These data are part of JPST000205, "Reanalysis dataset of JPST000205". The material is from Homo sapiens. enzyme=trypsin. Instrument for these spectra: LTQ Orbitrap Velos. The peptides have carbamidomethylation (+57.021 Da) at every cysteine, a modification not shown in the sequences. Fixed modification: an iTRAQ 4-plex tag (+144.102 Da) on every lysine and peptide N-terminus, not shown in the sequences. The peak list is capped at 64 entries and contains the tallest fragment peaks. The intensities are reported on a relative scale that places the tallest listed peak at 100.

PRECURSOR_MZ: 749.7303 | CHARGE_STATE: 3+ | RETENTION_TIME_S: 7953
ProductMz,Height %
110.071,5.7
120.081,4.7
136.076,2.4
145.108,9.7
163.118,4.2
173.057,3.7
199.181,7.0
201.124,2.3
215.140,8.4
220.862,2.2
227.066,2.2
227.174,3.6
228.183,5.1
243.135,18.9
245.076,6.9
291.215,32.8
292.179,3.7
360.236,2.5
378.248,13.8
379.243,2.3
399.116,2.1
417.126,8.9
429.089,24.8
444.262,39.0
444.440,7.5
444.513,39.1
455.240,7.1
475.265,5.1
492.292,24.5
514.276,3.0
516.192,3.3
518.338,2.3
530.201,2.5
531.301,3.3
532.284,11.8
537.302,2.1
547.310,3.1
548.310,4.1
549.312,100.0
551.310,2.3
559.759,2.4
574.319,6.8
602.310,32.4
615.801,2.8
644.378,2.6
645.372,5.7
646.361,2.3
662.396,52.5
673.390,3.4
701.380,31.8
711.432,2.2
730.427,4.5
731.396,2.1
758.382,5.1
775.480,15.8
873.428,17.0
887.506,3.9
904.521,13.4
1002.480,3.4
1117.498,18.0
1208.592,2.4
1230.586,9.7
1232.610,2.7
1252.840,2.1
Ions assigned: y1 (291.215), y2 (378.248), y3 (492.292), y4 (549.312), y5 (662.396), y6 (775.480), y7 (904.521), b1 (292.179), b2 (455.240), b3 (602.310), b4 (701.380), b6 (873.428), b7 (1002.480), b8 (1117.498), b9 (1230.586), y2-H2O (360.236), y3-NH3 (475.265), y4-H2O (531.301), y4-NH3 (532.284), y5-NH3 (645.372), y6-H2O^2+ (379.243), a3 (574.319), internal-GD (173.057), internal-LL-CO (199.181), internal-LE-CO (215.140), internal-DE-H2O (227.066), internal-LL (227.174), internal-LE (243.135), internal-DE (245.076), internal-GDED (417.126), F immonium (120.081), Y immonium (136.076), intact tag (145.108)
Shortlist:
- FYFVGDEDLLEIIGNSK 0.99
Mods: only the fixed ones; Molecular formula: C99[13C]6H159N21[15N]2O31; Share of listed intensity explained: 72%; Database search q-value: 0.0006; Organism: Homo sapiens; Precursor neutral mass: 2246.169 Da